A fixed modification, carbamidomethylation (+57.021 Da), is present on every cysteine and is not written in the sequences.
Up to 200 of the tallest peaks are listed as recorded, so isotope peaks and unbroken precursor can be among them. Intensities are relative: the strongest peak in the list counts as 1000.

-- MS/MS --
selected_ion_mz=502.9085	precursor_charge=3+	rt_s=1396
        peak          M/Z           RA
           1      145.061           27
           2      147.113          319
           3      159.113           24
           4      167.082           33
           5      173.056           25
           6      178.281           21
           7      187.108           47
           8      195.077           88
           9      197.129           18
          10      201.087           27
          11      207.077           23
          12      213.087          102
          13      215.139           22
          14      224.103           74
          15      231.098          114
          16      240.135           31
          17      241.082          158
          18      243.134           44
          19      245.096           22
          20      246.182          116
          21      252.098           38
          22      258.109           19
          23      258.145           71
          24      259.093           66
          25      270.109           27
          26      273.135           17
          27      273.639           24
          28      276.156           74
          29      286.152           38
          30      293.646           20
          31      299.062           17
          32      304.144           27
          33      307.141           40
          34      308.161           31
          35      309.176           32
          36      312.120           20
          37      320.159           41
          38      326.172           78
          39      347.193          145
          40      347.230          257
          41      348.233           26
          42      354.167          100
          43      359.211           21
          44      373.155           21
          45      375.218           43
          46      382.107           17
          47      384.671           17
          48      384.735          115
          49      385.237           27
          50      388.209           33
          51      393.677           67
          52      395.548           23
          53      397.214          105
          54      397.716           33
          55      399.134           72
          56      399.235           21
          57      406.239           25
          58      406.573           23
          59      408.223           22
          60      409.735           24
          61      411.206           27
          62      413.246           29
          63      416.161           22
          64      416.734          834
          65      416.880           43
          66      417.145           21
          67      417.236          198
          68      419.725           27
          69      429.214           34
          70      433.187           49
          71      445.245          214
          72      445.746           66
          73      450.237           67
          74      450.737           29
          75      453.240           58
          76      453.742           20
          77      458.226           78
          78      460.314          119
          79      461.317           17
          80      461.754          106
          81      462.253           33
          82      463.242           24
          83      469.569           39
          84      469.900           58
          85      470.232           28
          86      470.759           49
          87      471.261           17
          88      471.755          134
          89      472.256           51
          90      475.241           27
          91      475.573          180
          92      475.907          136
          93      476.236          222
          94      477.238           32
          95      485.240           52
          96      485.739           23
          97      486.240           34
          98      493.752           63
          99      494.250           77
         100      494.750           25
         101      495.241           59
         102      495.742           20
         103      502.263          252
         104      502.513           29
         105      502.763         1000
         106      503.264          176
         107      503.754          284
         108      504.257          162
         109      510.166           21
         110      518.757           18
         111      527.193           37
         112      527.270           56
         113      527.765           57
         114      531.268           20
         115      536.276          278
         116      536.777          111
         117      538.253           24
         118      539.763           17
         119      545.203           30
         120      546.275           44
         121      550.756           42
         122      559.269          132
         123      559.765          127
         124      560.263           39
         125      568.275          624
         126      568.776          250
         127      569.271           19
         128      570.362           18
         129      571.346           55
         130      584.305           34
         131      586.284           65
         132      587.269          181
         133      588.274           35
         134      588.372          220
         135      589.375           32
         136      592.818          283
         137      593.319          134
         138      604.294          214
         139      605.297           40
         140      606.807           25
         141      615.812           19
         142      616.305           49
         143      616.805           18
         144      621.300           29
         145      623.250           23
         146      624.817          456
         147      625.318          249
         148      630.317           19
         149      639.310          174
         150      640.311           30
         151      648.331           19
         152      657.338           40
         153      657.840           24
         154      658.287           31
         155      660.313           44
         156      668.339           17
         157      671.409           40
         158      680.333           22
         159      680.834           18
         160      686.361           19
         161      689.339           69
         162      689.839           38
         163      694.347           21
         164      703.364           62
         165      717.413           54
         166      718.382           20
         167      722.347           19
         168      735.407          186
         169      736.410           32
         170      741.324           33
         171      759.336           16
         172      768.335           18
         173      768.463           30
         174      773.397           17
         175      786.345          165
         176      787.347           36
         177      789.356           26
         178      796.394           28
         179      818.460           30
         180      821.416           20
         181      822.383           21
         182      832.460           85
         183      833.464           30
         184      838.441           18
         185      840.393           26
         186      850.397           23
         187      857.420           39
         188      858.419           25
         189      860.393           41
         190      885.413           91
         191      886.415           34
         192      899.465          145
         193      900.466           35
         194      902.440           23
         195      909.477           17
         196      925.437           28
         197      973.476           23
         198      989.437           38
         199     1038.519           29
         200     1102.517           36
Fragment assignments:
y1+ +K: 147.113
y2+ +E: 276.156
y3+ +A: 347.193
y4+ +E: 476.236
y5+ +Q: 604.294
y6+ +V: 703.364
y7+ +M(ox): 850.397
y9++ +ER: 568.275
y10++ +I: 624.817
y10+++: 416.880
y11++ +E: 689.339
b2+ +EE: 259.093
y2-H2O+: 258.145
y4-H2O+: 458.226
y5-H2O+: 586.284
y5-NH3+: 587.269
y5-H2O++: 293.646
y8-NH3++: 495.241
y9-CH4SO++: 536.276
y9-H2O++: 559.269
y10-CH4SO++: 592.818
y10-H2O++: 615.812
y10-NH3++: 616.305
y11-CH4SO++: 657.338
y11-H2O++: 680.333
b2-H2O+: 241.082
b3-H2O+: 354.167
b5-H2O+: 639.310
b5-H2O++: 320.159
b6-H2O+: 786.345
b6-H2O++: 393.677
b7-H2O+: 885.413
a2+: 231.098
IER internal: 399.235
ERM(ox) internal: 433.187
RM(ox)VQ internal: 531.268
IERM(ox) internal: 546.275
y4+ 13C: 477.238
y8-NH3++ 13C: 495.742
y9-CH4SO++ 13C: 536.777
y9++ 13C: 568.776
y5-NH3+ 13C: 588.274
y10-CH4SO++ 13C: 593.319
y5+ 13C: 605.297
y10-NH3++ 13C: 616.805
y10++ 13C: 625.318
b5-H2O+ 13C: 640.311
y11-CH4SO++ 13C: 657.840
y11-H2O++ 13C: 680.834
y11++ 13C: 689.839
b6-H2O+ 13C: 787.347
b7-H2O+ 13C: 886.415
Leading candidate: EEIERM(ox)VQEAEK
Estimated confidence: 99%
Modified residues: oxidation on M6
Intensity explained: 38%
Backbone bonds with an ion: 10 of 11
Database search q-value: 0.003
Protein match: Heat shock 70 kDa protein 1A (HSPA1A, P0DMV8)
Species: Homo sapiens
Neutral mass: 1505.704 Da
Order not shown by the fragments: E4-R5
Likely co-fragmented peptide: DGPM(ox)QITVK, charge 2, m/z 502.76; its peaks: b2+ 173.056, y2+ 246.182, b3+ 270.109, y3+ 347.230, b4+ 417.145, y4+ 460.314, b5+ 545.203, y5+ 588.372, b6+ 658.287, y6+ 735.407, b7+ 759.336, y7+ 832.460

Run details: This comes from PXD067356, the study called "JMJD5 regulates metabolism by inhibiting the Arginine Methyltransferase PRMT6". Species listed for the study: Homo sapiens and Mus musculus. Sample conditions: genotype: JMJD5 catalytically dead mutant. Cleaved with trypsin. Mass spectrometer Orbitrap Fusion Lumos, fragmentation HCD.